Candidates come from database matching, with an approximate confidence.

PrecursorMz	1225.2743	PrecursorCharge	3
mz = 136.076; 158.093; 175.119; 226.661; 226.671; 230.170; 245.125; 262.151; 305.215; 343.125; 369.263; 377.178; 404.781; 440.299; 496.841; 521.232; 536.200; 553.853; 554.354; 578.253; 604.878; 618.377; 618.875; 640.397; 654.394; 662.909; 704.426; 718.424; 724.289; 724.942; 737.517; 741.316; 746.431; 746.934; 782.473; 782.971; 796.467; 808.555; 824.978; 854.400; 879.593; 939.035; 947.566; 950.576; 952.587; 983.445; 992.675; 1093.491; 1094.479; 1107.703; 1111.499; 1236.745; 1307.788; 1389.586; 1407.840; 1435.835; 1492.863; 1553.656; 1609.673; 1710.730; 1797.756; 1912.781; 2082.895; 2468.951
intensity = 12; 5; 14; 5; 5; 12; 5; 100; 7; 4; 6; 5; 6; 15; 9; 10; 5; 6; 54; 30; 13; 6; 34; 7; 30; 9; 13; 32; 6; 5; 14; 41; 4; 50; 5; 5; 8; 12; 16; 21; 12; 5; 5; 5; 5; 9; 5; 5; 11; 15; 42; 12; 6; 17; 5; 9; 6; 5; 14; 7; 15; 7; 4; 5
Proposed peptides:
1) [+304.2071]-K[+304.2071]AALDEAQGVGLDSTGYYDQEIYGGSDSR - 99%
Theoretical neutral mass: 3672.8041 Da | Cleavages seen: 25 of 28 | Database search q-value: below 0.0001 | Protein: Splicing factor 3B subunit 1 (SF3B1, O75533) | Taxon: Homo sapiens | Neutral mass: 3672.801 Da | Residues whose order the peaks leave open: G16-Y17, Y18-D19, G25-S26
Annotation: 175.119 = y1, 262.151 = y2, 377.178 = y3, 521.232 = y5, 578.253 = y6, 741.316 = y7, 854.400 = y8, 983.445 = y9, 1111.499 = y10, 1389.586 = y12, 1609.673 = y14, 1710.730 = y15, 1797.756 = y16, 1912.781 = y17, 2082.895 = y19, 737.517 = b1, 369.263 = b1++, 808.555 = b2, 404.781 = b2++, 879.593 = b3, 440.299 = b3++, 992.675 = b4, 496.841 = b4++, 1107.703 = b5, 554.354 = b5++, 1236.745 = b6, 618.875 = b6++, 1307.788 = b7, 654.394 = b7++, 1435.835 = b8, 718.424 = b8++, 1492.863 = b9, 746.934 = b9++, 796.467 = b10++, 824.978 = b11++, 939.035 = b13++, 158.093 = y1-NH3, 245.125 = y2-NH3, 724.289 = y7-NH3, 1093.491 = y10-H2O, 1094.479 = y10-NH3, 1407.840 = a8, 536.200 = YDQE internal, 136.076 = imm. Y, 305.215 = intact tag

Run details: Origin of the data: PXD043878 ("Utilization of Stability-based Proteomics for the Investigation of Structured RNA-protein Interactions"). Sample organism: Homo sapiens. The sample: strain: LNCaP; material: nuclear lysate. Proteins were digested with trypsin. Fragment spectra were generated by HCD and measured on Orbitrap Exploris 480.